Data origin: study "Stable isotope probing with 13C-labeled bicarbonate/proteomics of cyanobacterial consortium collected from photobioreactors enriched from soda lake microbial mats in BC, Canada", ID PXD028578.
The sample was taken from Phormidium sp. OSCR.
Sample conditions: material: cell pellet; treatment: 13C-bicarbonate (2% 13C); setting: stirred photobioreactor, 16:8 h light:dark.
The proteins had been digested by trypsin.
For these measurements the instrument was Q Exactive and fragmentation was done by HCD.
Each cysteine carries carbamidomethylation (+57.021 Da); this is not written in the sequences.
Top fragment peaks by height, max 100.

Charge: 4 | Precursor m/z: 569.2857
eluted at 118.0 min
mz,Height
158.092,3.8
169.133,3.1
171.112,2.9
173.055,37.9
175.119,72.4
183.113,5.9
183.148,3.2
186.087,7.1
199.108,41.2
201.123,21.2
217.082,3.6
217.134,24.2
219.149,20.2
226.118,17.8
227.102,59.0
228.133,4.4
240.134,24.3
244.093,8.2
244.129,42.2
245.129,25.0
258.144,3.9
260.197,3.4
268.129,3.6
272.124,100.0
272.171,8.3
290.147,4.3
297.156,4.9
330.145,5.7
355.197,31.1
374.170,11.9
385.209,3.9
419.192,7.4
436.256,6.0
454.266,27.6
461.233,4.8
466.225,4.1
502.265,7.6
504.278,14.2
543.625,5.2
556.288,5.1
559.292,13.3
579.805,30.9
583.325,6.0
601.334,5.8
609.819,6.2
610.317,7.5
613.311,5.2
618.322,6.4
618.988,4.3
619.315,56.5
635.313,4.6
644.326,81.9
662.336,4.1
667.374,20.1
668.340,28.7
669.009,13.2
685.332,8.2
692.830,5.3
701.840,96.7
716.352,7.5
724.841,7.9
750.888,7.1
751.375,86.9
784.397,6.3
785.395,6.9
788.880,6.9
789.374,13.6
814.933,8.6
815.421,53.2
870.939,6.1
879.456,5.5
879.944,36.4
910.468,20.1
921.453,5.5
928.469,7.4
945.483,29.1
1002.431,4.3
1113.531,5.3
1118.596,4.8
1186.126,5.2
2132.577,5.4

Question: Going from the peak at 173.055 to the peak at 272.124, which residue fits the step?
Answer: The gap is 99.069, which matches valine (V), residue mass 99.068.

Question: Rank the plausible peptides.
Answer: DGVFPEKVN(deam)EGRPMVNTIDR
Match confidence: secure, 99%

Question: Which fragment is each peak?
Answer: y1-NH3 (158.092) | b2 (173.055) | y1 (175.119) | internal-PE-CO (199.108) | internal-FP-CO (217.134) | internal-PE (227.102) | internal-EK-H2O (240.134) | a3 (244.129) | internal-FP (245.129) | internal-EK (258.144) | b3 (272.124) | y2 (290.147) | internal-PEK (355.197) | internal-FPE (374.170) | b4 (419.192) | internal-PEKV (454.266) | internal-FPEK (502.265) | y4 (504.278) | y10 2+ (579.805) | y5 (618.322) | y16 3+ (619.315) | y11 2+ (644.326) | b18 3+ (662.336) | y17 3+ (668.340) | y12-H2O 2+ (692.830) | y12 2+ (701.840) | y13 2+ (751.375) | y14 2+ (815.421) | y15-H2O 2+ (870.939) | y15 2+ (879.944) | y16 2+ (928.469) | y8 (945.483)

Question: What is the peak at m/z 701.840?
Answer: The signal at m/z 701.840 is annotated y12 2+: the last 12 residues (NEGRPMVNTIDR), charge 2+.

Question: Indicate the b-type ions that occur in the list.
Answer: b2, b3, b4 and b18.

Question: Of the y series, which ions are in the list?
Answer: y1, y2, y4, y5, y8, y10, y11, y12, y13, y14, y15, y16 and y17.